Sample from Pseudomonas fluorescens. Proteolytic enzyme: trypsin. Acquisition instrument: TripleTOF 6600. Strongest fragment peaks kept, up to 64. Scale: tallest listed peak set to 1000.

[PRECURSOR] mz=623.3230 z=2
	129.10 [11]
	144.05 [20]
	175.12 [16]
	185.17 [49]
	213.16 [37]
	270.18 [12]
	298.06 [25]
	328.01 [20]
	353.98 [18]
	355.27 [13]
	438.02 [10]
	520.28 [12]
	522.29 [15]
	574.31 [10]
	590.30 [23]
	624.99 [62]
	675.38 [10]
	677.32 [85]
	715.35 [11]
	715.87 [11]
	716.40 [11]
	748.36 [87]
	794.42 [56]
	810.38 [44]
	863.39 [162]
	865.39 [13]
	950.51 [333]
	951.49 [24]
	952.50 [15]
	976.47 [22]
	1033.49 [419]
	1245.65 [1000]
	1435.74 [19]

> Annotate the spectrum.
* 175.12 = y1 +R
* 590.30 = y5
* 677.32 = y6 +S
* 748.36 = y7 +A
* 863.39 = y8 +D
* 976.47 = y9 +L
* 1033.49 = y10 +G
* 213.16 = b2 +VI
* 270.18 = b3 +G
* 185.17 = a2
* 1245.65 = prec

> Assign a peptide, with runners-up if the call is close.
1) VIGLDASTGEQR 99%

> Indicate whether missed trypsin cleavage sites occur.
No missed cleavages.

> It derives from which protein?
Outer membrane protein assembly factor BamB (bamB, A0A5E6SQL4), residues 179 to 190 (other genes whose proteins hold it: 1).